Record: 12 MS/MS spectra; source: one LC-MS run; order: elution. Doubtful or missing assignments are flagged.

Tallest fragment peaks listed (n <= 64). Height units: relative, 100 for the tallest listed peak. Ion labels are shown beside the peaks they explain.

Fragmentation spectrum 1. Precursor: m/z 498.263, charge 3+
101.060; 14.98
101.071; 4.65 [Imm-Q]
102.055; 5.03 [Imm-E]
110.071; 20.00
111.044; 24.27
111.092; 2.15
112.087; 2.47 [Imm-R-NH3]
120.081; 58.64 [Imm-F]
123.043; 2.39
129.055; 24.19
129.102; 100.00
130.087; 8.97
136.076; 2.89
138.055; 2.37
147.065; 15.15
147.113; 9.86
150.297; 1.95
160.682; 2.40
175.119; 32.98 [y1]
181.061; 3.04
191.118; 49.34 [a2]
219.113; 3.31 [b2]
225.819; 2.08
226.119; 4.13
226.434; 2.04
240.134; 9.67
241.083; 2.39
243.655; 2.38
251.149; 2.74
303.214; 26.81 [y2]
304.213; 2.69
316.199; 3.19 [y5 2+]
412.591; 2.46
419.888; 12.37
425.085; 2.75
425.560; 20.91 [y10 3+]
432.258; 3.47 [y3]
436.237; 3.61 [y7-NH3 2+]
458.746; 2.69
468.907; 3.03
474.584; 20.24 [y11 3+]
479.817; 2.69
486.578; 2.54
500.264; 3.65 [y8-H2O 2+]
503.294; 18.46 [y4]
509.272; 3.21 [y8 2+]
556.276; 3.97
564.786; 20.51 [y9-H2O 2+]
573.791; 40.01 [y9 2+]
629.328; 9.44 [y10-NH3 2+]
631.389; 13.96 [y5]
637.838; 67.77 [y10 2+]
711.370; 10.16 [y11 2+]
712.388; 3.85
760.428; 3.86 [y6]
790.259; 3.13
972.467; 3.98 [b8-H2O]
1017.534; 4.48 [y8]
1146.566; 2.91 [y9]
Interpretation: AFKEEQEKAEKR
Certainty: 0.99
Elemental formula: C64H105N19O22; Monoisotopic mass: 1491.7682 Da; Protein: Cilia- and flagella- associated protein 210 (CFAP210, Q0VFZ6)

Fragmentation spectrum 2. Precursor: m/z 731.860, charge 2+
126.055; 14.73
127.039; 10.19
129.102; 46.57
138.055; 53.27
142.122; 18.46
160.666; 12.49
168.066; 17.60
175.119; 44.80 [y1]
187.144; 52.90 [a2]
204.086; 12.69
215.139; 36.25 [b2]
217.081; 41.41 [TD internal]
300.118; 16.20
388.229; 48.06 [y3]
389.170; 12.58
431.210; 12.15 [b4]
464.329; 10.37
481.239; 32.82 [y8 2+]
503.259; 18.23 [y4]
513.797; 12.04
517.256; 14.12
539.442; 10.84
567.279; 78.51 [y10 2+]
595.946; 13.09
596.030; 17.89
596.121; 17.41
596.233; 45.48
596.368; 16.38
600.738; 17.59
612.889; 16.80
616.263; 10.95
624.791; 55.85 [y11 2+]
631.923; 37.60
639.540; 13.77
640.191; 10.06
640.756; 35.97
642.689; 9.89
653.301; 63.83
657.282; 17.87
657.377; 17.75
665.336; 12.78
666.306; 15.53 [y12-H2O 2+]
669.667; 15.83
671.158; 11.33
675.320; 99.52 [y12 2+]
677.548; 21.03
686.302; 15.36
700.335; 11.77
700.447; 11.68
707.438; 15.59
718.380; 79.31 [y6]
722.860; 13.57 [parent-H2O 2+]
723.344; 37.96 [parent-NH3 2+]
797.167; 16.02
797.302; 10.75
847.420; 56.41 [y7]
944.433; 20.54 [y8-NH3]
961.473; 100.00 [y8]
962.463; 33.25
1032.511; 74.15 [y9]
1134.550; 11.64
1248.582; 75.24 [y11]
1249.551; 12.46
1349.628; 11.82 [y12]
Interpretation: ITDTANESKDNVR
Certainty: 0.99
Elemental formula: C58H99N19O25; Monoisotopic mass: 1461.7059 Da; Protein: Dynein axonemal heavy chain 8 (DNAH8, Q96JB1)

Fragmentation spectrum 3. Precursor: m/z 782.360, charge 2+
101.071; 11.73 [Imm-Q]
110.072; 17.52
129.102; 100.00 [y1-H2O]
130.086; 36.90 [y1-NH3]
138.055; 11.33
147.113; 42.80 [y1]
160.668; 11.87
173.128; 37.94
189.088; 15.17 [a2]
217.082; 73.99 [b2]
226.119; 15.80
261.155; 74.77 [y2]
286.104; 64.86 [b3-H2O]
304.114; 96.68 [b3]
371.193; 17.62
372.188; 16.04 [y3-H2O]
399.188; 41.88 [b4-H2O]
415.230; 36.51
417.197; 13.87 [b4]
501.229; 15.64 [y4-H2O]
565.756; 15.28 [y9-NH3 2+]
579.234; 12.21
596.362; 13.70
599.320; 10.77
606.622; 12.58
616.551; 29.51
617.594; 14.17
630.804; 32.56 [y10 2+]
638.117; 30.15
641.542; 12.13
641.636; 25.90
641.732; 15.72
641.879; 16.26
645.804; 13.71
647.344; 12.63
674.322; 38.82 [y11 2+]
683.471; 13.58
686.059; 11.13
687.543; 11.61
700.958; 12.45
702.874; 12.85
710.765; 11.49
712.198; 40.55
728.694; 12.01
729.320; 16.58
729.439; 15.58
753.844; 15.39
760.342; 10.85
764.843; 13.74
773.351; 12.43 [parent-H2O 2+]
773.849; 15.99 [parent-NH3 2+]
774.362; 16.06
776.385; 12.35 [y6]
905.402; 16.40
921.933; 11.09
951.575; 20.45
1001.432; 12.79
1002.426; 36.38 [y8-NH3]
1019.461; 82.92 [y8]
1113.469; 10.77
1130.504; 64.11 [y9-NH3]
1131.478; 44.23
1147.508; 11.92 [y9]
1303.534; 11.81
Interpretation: TN(deam)SLQNEEKEENK
Certainty: 0.99
Elemental formula: C62H102N18O29; Monoisotopic mass: 1562.7060 Da; Protein: Sperm surface protein Sp17 (SPA17, Q15506)

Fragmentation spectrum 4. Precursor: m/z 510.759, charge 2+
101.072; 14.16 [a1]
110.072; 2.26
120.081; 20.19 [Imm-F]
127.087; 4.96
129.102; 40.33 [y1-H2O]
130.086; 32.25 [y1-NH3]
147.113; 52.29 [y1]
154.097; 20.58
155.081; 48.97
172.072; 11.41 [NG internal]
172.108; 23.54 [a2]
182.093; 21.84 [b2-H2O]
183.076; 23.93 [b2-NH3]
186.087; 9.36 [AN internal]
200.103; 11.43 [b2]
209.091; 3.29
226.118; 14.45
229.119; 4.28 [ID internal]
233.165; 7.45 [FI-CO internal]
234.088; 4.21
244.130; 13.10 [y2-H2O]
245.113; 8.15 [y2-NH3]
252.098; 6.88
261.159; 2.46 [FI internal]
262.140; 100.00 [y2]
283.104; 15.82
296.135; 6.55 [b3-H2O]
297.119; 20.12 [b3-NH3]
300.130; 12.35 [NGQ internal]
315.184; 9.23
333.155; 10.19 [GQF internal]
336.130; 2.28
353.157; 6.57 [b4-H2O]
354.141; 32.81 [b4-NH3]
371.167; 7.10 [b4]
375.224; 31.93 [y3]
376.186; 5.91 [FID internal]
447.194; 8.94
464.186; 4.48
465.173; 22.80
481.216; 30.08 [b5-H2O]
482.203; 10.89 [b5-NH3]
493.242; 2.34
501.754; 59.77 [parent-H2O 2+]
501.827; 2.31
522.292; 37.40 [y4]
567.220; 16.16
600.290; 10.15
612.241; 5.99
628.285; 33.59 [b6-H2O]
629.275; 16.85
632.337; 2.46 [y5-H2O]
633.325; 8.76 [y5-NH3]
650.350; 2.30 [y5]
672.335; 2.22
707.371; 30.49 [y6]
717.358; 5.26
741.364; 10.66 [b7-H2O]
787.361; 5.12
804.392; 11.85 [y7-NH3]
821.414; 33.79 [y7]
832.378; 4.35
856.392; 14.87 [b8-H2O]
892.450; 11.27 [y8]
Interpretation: QANGQFIDK
Certainty: 0.99
Elemental formula: C44H69N13O15; Monoisotopic mass: 1019.5036 Da; Protein: A-kinase anchor protein 4 (AKAP4, Q5JQC9)

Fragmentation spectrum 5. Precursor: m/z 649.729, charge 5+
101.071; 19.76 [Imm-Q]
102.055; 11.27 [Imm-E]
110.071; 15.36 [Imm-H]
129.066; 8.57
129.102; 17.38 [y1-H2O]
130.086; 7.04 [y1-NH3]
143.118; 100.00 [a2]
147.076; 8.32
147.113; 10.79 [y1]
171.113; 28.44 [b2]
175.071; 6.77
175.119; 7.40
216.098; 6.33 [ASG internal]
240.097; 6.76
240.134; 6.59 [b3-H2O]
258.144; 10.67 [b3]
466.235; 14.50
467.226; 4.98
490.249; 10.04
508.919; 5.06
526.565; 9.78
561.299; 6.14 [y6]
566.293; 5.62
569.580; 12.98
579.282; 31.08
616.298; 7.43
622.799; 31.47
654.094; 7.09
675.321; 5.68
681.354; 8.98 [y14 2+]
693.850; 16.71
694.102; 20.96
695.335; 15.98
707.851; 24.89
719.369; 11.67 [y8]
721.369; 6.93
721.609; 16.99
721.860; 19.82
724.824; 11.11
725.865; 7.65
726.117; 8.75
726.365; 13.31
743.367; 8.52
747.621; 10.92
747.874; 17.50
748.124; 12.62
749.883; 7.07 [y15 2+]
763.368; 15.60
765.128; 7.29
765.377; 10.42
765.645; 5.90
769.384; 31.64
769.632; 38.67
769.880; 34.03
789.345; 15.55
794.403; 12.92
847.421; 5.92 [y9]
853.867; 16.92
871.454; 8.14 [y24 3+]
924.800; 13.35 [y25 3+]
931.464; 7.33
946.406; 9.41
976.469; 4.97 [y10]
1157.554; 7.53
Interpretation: GLSSQC(cam)SNTEKRLWVHGLSKEQASASGAQK
Certainty: 0.90
Elemental formula: C135H222N44O47S; Monoisotopic mass: 3243.6055 Da; Protein: Semenogelin-2 (SEMG2, Q02383)

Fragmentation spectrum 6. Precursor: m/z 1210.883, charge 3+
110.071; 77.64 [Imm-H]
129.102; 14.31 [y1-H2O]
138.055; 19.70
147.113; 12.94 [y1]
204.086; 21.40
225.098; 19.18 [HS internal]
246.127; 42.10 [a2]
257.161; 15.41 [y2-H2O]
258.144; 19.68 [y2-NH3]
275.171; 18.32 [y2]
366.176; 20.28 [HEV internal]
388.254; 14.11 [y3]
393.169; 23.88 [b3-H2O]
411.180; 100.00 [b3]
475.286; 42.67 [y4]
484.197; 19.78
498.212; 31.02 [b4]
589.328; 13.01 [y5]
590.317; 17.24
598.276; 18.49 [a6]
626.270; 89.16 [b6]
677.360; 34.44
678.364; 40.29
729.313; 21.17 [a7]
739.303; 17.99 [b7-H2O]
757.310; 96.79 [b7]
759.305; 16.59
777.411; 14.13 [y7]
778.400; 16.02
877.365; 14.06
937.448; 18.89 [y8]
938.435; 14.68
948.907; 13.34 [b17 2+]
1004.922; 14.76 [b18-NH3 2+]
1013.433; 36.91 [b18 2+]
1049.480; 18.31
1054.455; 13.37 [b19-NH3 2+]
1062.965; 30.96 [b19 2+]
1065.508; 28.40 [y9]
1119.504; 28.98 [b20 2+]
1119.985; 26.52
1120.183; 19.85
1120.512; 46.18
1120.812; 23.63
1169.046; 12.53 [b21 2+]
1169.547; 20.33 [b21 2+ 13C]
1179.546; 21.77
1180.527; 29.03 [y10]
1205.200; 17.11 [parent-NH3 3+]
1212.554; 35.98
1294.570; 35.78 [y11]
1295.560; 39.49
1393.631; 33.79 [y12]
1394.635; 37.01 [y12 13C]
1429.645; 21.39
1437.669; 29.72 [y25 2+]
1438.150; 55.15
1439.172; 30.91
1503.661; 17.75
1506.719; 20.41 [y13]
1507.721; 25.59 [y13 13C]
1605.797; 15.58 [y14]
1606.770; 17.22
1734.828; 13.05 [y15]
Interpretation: C(cam)IHSGAMPQNYQDSLGHEVIVNN(deam)QC(cam)STNSLQK
Certainty: 0.55
Next best: C(cam)IHSGAMPQNYQDSLGHEVIVN(deam)NQC(cam)STNSLQK, probability 0.30
Protein: A-kinase anchor protein 4 (AKAP4, Q5JQC9)

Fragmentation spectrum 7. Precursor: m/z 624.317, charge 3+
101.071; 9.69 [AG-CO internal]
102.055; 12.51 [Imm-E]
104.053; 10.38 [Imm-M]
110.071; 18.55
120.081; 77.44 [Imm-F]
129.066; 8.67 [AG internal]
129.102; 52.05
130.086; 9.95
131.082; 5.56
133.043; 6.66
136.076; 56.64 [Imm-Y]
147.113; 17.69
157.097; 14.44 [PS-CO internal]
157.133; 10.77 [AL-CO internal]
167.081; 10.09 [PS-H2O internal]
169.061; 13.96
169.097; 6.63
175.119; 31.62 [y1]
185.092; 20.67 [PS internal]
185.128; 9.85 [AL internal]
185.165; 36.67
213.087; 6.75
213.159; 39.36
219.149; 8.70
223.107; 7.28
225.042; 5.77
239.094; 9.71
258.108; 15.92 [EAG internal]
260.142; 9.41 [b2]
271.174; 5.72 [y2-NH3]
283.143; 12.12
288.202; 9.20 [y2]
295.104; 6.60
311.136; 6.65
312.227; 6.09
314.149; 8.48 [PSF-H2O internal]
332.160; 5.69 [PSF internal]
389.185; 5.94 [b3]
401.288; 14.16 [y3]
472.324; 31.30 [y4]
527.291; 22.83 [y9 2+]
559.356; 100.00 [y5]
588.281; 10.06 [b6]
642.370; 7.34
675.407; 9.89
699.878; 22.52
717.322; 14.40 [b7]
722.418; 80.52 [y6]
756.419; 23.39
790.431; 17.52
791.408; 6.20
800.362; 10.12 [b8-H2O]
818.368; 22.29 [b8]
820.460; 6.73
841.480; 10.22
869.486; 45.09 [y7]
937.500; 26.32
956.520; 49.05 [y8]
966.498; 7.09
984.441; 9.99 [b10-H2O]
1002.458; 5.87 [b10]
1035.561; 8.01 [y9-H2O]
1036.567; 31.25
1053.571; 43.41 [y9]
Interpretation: MKEAGAETPSFYSALLR
Certainty: 0.99
Elemental formula: C83H131N21O26S; Monoisotopic mass: 1869.9295 Da; Protein: EF-hand calcium-binding domain-containing protein 6 (EFCAB6, Q5THR3)

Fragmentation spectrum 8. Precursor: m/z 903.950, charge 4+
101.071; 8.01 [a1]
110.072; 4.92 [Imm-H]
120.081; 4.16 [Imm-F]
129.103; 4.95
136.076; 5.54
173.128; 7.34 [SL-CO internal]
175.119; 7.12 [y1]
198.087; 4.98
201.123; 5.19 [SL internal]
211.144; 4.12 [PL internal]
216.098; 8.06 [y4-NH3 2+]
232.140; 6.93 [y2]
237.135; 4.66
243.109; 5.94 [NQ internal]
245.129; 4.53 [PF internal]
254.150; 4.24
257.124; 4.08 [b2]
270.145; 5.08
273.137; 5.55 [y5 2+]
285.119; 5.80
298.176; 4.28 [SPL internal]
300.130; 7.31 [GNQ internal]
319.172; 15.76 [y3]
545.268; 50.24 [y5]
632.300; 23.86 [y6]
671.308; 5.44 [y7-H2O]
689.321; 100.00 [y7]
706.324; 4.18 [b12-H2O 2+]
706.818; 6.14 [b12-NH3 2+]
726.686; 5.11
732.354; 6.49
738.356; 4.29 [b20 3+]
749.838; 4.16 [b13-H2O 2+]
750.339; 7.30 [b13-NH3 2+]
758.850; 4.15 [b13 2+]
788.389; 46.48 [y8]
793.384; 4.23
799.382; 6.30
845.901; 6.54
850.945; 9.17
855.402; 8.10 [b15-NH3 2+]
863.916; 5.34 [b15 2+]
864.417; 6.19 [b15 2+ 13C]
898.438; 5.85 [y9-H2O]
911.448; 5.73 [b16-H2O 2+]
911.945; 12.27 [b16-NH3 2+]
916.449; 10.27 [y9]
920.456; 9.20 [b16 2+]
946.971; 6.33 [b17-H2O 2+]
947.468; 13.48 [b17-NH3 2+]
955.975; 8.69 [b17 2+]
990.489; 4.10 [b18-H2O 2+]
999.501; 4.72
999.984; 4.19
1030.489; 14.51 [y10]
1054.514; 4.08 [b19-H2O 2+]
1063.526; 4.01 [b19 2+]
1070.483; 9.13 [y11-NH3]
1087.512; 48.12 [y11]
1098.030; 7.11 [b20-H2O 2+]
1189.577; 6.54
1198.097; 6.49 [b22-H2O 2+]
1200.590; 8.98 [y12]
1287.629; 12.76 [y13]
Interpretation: QQC(cam)DTSHKTPFVSPLLASQSLSIGNQVGSPESGR
Certainty: 0.99
Elemental formula: C152H246N46O54S; Monoisotopic mass: 3611.7638 Da; Protein: Acrosin-binding protein (ACRBP, Q8NEB7)

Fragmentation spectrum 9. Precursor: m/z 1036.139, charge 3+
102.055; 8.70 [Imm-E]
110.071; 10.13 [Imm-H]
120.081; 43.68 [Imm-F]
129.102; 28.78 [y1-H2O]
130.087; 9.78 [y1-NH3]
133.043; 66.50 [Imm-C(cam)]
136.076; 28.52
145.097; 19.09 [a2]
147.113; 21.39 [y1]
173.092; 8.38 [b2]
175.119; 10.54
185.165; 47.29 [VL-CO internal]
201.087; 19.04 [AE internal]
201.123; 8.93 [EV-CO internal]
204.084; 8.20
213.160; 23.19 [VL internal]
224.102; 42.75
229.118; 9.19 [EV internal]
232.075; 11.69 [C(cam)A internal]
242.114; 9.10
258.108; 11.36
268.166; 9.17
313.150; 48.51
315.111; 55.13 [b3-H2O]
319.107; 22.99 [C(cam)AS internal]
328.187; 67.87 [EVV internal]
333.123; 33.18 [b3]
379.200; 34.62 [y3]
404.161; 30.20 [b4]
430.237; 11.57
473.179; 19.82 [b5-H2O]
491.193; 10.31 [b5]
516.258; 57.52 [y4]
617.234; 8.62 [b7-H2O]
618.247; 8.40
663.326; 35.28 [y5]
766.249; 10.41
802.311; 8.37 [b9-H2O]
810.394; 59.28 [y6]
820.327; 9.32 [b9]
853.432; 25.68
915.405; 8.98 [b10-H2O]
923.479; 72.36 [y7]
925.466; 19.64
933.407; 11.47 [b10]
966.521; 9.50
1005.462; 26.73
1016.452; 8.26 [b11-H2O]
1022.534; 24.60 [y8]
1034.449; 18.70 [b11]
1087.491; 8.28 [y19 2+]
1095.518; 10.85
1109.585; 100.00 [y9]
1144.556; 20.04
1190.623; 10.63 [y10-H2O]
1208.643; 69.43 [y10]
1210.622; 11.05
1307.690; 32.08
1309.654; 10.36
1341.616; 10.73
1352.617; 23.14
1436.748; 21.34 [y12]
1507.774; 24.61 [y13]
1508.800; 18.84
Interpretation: ATC(cam)ASGSGQLTSC(cam)C(cam)SAAEVVSVLFFHTMK
Certainty: 0.99
Elemental formula: C130H208N36O44S4; Monoisotopic mass: 3105.4028 Da; Protein: Transketolase-like protein 2 (TKTL2, Q9H0I9)

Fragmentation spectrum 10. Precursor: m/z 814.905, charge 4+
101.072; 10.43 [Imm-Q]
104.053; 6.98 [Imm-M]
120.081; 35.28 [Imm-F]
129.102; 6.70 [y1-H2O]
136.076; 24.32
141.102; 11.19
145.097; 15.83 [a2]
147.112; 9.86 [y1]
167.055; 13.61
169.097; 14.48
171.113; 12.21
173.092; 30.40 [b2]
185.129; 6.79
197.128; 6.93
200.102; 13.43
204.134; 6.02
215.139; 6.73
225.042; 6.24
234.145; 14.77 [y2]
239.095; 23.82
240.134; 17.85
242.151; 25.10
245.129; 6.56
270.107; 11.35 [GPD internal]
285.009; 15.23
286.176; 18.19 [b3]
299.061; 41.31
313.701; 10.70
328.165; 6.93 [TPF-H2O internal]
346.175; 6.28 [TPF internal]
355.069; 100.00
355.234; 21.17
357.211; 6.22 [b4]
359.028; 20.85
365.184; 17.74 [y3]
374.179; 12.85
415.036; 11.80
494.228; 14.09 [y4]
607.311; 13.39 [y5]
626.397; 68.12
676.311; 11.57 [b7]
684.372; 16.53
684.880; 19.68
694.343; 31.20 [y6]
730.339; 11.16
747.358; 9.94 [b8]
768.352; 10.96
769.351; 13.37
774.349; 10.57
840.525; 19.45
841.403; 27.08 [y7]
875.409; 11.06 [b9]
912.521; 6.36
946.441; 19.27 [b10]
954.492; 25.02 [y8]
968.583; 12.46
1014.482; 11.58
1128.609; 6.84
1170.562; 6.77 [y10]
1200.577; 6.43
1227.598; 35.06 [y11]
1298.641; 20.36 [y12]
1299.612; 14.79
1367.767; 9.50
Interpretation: TAIAMGMAQALGPDTPFTAIAGSEIFSLEMSK
Certainty: 0.99
Elemental formula: C143H230N34O46S3; Monoisotopic mass: 3255.5866 Da; Protein: RuvB-like 2 (RUVBL2, Q9Y230)
Probably co-isolated: AAVLVQQWVSYADTELIPAAC(cam)GATLPALGLR, 4+, precursor 814.44. Ions: 242.151 (b3); 355.234 (b4); 626.397 (y6); 840.525 (y8); 968.583 (y10)

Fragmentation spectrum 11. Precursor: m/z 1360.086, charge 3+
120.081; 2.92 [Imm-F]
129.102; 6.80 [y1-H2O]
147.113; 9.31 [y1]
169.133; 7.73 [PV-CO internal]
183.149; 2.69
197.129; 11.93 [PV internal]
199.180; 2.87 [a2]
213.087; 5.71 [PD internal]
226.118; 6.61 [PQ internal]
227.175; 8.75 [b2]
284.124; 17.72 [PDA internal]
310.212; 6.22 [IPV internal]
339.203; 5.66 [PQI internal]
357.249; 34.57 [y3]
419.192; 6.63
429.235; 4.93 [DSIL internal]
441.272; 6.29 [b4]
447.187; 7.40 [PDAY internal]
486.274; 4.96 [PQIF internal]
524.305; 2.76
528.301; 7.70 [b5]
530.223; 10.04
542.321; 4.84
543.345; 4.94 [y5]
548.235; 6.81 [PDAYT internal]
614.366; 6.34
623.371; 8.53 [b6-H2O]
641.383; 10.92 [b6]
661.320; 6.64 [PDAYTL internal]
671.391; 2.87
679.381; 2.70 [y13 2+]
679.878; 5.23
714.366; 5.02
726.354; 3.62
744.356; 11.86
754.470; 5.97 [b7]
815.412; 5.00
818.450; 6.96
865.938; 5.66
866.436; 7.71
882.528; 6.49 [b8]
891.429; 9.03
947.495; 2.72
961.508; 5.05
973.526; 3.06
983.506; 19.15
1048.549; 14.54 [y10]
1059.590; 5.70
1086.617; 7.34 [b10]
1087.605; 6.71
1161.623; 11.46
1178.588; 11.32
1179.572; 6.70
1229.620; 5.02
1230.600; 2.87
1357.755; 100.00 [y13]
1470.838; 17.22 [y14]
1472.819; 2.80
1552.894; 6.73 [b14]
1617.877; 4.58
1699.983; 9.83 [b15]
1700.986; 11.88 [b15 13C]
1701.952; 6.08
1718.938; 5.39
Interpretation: LLVDSILQGFKPQIFPDAYTLTFIPVISTSETSVPLK
Certainty: 0.99
Elemental formula: C193H305N41O55; Monoisotopic mass: 4077.2330 Da; Protein: Schlafen-like protein 1 (SLFNL1, Q499Z3)

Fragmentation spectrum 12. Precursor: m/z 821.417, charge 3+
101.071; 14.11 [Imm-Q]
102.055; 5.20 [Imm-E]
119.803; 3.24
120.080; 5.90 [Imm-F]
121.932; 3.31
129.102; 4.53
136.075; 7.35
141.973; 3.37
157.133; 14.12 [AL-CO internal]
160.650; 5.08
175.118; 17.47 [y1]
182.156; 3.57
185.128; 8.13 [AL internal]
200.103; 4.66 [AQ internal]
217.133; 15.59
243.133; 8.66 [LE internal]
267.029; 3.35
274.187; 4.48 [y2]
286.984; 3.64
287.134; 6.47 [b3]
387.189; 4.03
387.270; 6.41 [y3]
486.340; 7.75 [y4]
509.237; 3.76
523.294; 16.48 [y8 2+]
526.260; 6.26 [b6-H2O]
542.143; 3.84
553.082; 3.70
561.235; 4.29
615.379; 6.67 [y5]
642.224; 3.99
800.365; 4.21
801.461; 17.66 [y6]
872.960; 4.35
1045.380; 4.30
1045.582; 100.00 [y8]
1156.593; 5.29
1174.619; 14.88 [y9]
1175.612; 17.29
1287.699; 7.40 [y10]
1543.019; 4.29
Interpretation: SAQASVSC(cam)ALEALEPFWEVLVR
Certainty: 0.90
Elemental formula: C110H172N28O34S; Monoisotopic mass: 2461.2311 Da; Protein: Protein deacetylase HDAC6 (HDAC6, Q9UBN7)

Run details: Biological source: Homo sapiens. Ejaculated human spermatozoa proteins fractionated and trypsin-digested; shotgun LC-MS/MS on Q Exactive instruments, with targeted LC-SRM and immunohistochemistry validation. Sample conditions: material: ejaculated spermatozoa. Protein digestion was performed with trypsin. Fragmentation by HCD.